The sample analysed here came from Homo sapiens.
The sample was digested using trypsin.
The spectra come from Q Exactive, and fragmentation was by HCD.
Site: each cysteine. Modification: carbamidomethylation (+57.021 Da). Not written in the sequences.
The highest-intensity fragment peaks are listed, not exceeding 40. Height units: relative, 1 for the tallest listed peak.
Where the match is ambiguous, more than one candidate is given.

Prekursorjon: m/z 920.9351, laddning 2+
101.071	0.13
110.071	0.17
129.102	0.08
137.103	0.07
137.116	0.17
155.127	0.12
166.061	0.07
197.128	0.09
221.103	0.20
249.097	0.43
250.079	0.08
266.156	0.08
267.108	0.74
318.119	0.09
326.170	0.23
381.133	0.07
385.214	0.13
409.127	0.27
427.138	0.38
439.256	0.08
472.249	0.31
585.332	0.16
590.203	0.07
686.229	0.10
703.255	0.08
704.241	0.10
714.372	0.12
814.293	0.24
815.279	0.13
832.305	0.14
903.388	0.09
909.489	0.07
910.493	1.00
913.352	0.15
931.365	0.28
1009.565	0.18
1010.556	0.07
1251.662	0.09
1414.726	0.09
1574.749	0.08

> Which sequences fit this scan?
EHCYNQVPVELSTEK[Label:13C(6)15N(2)]
Match confidence: near certain, 99%
Alternatives: none found

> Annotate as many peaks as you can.
101.071: immonium Q | 110.071: immonium H | 137.116: y1-H2O | 155.127: y1 | 197.128: int VP | 249.097: b2-H2O | 266.156: y2-H2O | 267.108: b2 | 326.170: int PVE | 385.214: y3 | 409.127: b3-H2O | 427.138: b3 | 439.256: int PVEL | 472.249: y4 | 585.332: y5 | 590.203: b4 | 686.229: b5-H2O | 704.241: b5 | 714.372: y6 | 814.293: b6-H2O | 815.279: b6-NH3 | 832.305: b6 | 910.493: y8 | 913.352: b7-H2O | 931.365: b7 | 1009.565: y9 | 1251.662: y11 | 1414.726: y12 | 1574.749: y13

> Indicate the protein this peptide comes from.
Bifunctional 3'-5' exonuclease/ATP-dependent helicase WRN (WRN, Q14191), residues 1088 to 1102.

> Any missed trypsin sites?
No missed cleavages.

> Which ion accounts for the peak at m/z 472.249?
m/z 472.249: y4, the last 4 residues (STEK), charge 1+.

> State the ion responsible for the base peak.
The peak at m/z 910.493 is assigned to y8, which represents the last 8 residues (PVELSTEK), charge 1+.